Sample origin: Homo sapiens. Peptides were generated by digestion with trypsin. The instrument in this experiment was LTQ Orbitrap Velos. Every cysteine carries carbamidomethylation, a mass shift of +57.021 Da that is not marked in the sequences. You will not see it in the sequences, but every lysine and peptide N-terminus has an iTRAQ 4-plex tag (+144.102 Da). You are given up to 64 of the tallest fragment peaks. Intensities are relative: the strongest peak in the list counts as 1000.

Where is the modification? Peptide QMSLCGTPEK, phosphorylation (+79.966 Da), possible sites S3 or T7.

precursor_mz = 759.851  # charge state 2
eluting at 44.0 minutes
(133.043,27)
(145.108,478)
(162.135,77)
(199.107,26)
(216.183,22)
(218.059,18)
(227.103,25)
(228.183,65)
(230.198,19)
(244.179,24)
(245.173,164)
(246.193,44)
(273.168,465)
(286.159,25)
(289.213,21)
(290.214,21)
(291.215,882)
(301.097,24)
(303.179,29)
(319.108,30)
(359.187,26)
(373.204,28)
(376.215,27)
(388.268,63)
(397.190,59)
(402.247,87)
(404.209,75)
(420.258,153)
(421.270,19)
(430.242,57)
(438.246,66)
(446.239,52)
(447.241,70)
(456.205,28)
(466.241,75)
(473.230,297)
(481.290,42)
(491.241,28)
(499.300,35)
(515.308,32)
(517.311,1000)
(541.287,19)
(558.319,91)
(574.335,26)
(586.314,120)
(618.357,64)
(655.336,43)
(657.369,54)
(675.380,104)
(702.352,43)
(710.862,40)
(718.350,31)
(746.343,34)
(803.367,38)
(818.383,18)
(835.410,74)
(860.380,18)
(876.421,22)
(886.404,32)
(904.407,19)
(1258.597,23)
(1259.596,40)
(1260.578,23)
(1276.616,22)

S3 is the site: QMS[Phospho]LCGTPEK. Localization to S3 is in line with y4 at 618.357, y5 at 675.380 and y6 at 835.410; localization to T7 is not.

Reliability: 99%
Fragment ions: 517.311 = y3 | 291.215 = y1 | 145.108 = whole tag | 273.168 = b1 | 473.230 = b3-H3PO4 | 245.173 = a1 | 420.258 = y2 | 586.314 = b4-H3PO4 | 675.380 = y5 | 402.247 = y2-H2O | 466.241 = y7-NH3 2+ | 404.209 = b2 | 835.410 = y6 | 618.357 = y4 | 657.369 = y5-H2O | 710.862 = precursor-H3PO4 2+ | 803.367 = b6-H3PO4 | 499.300 = y3-H2O | 746.343 = b5-H3PO4 | 319.108 = int(CGT) | 376.215 = a2 | 133.043 = C(cam) immonium | 199.107 = int(TP) | 227.103 = int(PE) | 301.097 = int(CGT-H2O) | 904.407 = b7-H3PO4 | 818.383 = y6-NH3 | 218.059 = int(CG)